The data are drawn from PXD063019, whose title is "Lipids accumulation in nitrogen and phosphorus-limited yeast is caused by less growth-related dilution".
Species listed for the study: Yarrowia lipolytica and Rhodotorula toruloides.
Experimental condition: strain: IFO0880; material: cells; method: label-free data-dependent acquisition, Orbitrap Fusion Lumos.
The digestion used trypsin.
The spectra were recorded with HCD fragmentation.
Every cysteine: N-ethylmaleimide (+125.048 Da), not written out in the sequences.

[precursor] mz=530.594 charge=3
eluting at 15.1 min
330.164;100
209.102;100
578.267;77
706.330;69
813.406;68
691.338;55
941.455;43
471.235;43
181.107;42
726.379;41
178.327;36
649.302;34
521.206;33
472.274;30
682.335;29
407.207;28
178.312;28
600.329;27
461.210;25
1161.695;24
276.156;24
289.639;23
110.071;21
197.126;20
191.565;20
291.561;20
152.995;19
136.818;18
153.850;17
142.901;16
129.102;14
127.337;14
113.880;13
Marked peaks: 276.156 y2 +EK, 472.274 y4 +PV, 600.329 y6 +GA, 726.379 y8 +GS(-18.01), 813.406 y9 +S, 407.207 y9^2, 941.455 y11 +GA, 471.235 y11^2, 691.338 y17^2, 209.102 b2 +HA, 578.267 b7, 289.639 b7^2, 649.302 b8 +A, 706.330 b9 +G, 461.210 b12^2 +ASG, 129.102 y1-H2O, 682.335 y17-H2O^2, 181.107 a2, 197.126 PV internal, 110.071 imm(H)
Leading candidate: HAPASGGAGASGS(-18.01)GAPVEK
How sure: highly likely
Lower-ranked matches: nothing close
Calculated mass: 1588.7594 Da; Bond coverage: 10 of 18; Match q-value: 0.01; Precursor neutral mass: 1588.760 Da; Order taken from the database: H1-A2, P3-G7, G14-A15, P16-V17, E18-K19